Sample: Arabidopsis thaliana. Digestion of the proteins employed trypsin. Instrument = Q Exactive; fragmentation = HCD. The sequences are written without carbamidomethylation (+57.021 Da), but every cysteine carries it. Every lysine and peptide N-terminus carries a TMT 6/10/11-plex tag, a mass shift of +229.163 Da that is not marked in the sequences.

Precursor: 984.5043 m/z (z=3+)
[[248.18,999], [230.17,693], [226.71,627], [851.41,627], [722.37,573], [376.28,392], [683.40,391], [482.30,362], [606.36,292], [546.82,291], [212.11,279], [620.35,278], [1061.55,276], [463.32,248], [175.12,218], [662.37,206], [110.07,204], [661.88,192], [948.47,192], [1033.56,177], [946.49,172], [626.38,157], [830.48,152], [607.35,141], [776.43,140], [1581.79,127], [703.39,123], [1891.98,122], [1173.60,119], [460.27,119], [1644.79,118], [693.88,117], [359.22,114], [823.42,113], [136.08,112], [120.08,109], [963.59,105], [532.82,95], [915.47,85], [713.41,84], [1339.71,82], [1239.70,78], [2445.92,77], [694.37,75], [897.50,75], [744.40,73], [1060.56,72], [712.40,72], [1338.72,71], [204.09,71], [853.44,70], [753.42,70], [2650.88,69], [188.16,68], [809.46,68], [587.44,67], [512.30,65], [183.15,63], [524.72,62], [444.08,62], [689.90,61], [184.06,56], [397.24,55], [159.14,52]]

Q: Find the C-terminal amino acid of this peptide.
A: Lysine [K].

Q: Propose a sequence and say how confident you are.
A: KFNDEFM[+15.9949]TQYDNNFGYSK [very strong]

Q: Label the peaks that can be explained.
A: 120.08 is Imm-F, 136.08 is Imm-Y, 230.17 is whole tag, 376.28 is y1, 463.32 is y2, 482.30 is b4(2+), 546.82 is b5(2+), 587.44 is b1, 620.35 is b6(2+), 626.38 is y3, 683.40 is y4, 693.88 is b7(2+), 694.37 is b7(2+) isotope, 744.40 is b8(2+), 830.48 is y5, 963.59 is b4, 1173.60 is y8, 1239.70 is b6